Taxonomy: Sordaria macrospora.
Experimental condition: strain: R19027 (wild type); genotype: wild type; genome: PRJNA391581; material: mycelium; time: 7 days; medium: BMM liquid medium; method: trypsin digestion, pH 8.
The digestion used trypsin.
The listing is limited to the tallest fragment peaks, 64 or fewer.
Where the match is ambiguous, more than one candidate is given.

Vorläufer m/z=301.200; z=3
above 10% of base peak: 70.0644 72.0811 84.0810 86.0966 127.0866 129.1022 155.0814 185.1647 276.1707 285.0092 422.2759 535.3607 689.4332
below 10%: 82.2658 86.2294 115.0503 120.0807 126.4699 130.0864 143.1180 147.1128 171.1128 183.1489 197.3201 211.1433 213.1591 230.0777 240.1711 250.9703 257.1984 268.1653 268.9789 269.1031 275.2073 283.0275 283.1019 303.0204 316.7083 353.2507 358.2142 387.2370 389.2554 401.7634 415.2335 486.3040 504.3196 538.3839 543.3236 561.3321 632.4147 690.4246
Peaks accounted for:
70.0644: P immonium
72.0811: V immonium
84.0810: K-NH3 immonium
86.0966: L/I immonium
120.0807: F immonium
127.0866: int(GP-CO)
129.1022: y(1)-H2O
130.0864: y(1)-NH3
143.1180: int(LG-CO)
147.1128: y(1)
155.0814: int(GP)
171.1128: int(LG)
183.1489: int(PL-CO)
185.1647: a(2)
211.1433: int(PL)
213.1591: b(2)
257.1984: y(2)-H2O
268.1653: int(LGP)
275.2073: y(2)
276.1707: int(FK)
316.7083: y(5)^2
358.2142: int(PLF)
389.2554: int(LFK)
401.7634: y(7)^2
415.2335: int(GPLF)
422.2759: y(3)
486.3040: int(PLFK)
535.3607: y(4)
632.4147: y(5)
689.4332: y(6)
Leading candidate: VLGPLFKK
Estimated probability: 99%
PTMs: none
Formula: C45H76N10O9
Calculated mass: 900.5797 Da
Cleavages seen: 7 of 7
Taxon: Sordaria macrospora
Residues the ladder does not order: none